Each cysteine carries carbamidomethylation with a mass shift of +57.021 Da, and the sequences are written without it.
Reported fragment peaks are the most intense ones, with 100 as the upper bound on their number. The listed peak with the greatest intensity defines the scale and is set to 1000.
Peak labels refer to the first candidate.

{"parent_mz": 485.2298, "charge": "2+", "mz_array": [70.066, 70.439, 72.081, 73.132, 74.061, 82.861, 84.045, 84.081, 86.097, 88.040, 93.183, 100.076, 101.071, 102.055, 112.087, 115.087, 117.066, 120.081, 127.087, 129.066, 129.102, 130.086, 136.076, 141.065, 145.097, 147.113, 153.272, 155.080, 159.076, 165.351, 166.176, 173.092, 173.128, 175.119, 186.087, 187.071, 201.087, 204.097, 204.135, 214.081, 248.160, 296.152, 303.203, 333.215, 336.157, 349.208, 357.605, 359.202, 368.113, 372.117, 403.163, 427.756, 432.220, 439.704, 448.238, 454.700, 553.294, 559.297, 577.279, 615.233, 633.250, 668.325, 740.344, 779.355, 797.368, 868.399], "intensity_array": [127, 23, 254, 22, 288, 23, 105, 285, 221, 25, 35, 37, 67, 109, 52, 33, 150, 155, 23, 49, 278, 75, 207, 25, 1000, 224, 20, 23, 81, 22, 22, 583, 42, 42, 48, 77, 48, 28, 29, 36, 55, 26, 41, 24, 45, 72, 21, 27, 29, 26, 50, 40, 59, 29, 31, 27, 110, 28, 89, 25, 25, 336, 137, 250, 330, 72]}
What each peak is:
* 147.113 = y1
* 248.160 = y2
* 349.208 = y3
* 553.294 = y5
* 668.325 = y6
* 797.368 = y7
* 868.399 = y8
* 173.092 = b2
* 129.102 = y1-H2O
* 130.086 = y1-NH3
* 779.355 = y7-H2O
* 155.080 = b2-H2O
* 74.061 = a1
* 145.097 = a2
* 201.087 = int. AE
* 84.045 = imm. E-H2O
* 84.081 = imm. K-NH3
* 102.055 = imm. E
* 120.081 = imm. F
Call: TAEN(deam)GFTTK
Probability: 99%
Alternative assignments: -
Modified residues: deamidation on N4
Monoisotopic mass: 968.4451 Da
Precursor mass error: -0.0 ppm
Explained intensity: 63%
From protein: beta-N-acetylhexosaminidase (SAMN05444388_102381, A0A1M5J4G6)
Position in protein: 726-734
Neutral mass: 968.445 Da
Order taken from the database: G5-F6

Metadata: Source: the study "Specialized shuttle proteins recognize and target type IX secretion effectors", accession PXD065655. Organism: Flavobacterium johnsoniae. Sample conditions: strain: CJ1827 (streptomycin-resistant derivative of ATCC 17061); material: cell lysate; medium: Casitone Yeast Extract (CYE); extract: anti-GFP co-immunoprecipitation after DSSO cross-linking. Proteins were subjected to digestion with trypsin. Spectra from Q Exactive Plus. Where isotope peaks gave a fragment's charge, it was converted to its singly charged m/z.